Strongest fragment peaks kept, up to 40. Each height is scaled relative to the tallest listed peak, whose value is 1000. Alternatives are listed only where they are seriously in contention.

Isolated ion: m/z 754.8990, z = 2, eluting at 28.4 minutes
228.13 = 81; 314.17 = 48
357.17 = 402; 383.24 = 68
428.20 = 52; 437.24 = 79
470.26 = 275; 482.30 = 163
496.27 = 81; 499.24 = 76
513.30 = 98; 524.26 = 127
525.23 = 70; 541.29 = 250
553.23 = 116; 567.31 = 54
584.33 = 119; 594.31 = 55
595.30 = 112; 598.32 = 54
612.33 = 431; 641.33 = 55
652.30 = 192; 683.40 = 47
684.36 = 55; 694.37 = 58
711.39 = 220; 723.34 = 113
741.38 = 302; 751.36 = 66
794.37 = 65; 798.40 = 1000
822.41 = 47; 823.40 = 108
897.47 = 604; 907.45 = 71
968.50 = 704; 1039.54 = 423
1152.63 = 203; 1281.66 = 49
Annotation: 383.24: y3 +HVK, 482.30: y4 +V, 684.36: y6 +SD, 741.38: y7 +G, 798.40: y8 +G, 897.47: y9 +V, 968.50: y10 +A, 1039.54: y11 +A, 1152.63: y12 +L, 1281.66: y13 +E, 641.33: y13++, 228.13: b2 +NL, 357.17: b3 +E, 470.26: b4 +L, 541.29: b5 +A, 612.33: b6 +A, 711.39: b7 +V, 524.26: b5-NH3, 594.31: b6-H2O, 595.30: b6-NH3, 694.37: b7-NH3, 513.30: a5, 584.33: a6, 683.40: a7, 314.17: internal ELA
Proposed peptide: NLELAAVGGSDVHVK [confident]
Calculated mass: 1507.7995 Da; Explained intensity: 83%; Cleavages seen: 10 of 14; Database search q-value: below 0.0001; Precursor neutral mass: 1507.783 Da; Order not shown by the fragments: N1-L2, S10-D11, H13-K15

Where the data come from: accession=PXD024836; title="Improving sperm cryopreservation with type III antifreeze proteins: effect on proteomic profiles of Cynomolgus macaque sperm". The study asks how antifreeze protein III (AFP III) protects cynomolgus macaque sperm during cryopreservation. Sperm proteomes of three groups were compared: fresh sperm, sperm frozen-thawed without AFP III, and sperm frozen-thawed with 0.1 µg/ml AFP III. Enzyme: trypsin. Acquired on timsTOF Pro.